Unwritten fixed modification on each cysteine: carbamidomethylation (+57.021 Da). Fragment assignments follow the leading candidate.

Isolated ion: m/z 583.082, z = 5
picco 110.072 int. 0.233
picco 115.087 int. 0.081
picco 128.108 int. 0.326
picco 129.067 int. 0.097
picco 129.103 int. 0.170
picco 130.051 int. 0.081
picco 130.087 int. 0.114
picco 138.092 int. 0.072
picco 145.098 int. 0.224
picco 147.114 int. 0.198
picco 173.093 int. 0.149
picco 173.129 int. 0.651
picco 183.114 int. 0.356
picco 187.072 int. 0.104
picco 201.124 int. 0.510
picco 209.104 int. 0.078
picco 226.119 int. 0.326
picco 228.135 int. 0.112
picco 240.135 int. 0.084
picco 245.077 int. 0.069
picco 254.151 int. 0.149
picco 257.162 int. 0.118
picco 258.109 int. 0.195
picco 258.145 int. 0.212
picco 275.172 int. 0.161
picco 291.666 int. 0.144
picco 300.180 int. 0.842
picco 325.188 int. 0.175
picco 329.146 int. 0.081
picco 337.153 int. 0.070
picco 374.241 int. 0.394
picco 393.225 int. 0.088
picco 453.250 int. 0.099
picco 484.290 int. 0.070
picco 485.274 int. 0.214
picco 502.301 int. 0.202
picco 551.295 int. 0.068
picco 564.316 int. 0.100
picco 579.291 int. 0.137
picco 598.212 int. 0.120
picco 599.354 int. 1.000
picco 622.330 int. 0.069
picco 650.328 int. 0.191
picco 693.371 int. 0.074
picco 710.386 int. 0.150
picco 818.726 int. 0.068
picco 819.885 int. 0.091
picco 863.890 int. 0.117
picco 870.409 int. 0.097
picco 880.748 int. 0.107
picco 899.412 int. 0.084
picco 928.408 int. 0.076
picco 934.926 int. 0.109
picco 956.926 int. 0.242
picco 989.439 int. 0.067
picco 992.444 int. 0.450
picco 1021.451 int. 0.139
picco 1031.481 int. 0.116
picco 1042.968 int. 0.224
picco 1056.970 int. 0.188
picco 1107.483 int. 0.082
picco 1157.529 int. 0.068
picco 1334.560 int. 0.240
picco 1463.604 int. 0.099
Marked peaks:
m/z 147.114: y1 +K
m/z 275.172: y2 +Q
m/z 138.092: y2++
m/z 374.241: y3 +V
m/z 502.301: y4 +Q
m/z 599.354: y5 +P
m/z 300.180: y5++
m/z 1031.481: y17++
m/z 818.726: y21+++
m/z 880.748: y23+++ +GE
m/z 201.124: b2 +VT
m/z 129.103: y1-H2O
m/z 130.087: y1-NH3
m/z 257.162: y2-H2O
m/z 258.145: y2-NH3
m/z 484.290: y4-H2O
m/z 485.274: y4-NH3
m/z 291.666: y5-NH3++
m/z 710.386: y6-H2O
m/z 183.114: b2-H2O
m/z 254.151: b3-H2O
m/z 173.129: a2
m/z 129.067: int(AG)
m/z 145.098: int(TA-CO)
m/z 173.093: int(TA)
m/z 187.072: int(GE)
m/z 209.104: int(AH)
m/z 226.119: int(PQ)
m/z 228.135: int(QV)
m/z 245.077: int(ED)
m/z 258.109: int(AGE)
m/z 325.188: int(PQV)
m/z 329.146: int(AGEA)
m/z 393.225: int(ALAH)
m/z 453.250: int(PQVQ)
m/z 110.072: imm H
Suggested sequence: VTAGEALAHPYFESLHDTEDEPQVQK, 0.90
PTMs: none | Chemical formula: C128H191N33O45 | Monoisotopic mass: 2910.3672 Da | Intensity explained: 68% | Backbone bonds with an ion: 9 of 25 | From protein: Mitogen-activated protein kinase 12 (MAPK12, P53778) | Location: 300-325 | Protein's organism: Homo sapiens

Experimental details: Material from Homo sapiens was analysed. Protein digestion was performed with trypsin. Fragmentation was done with HCD.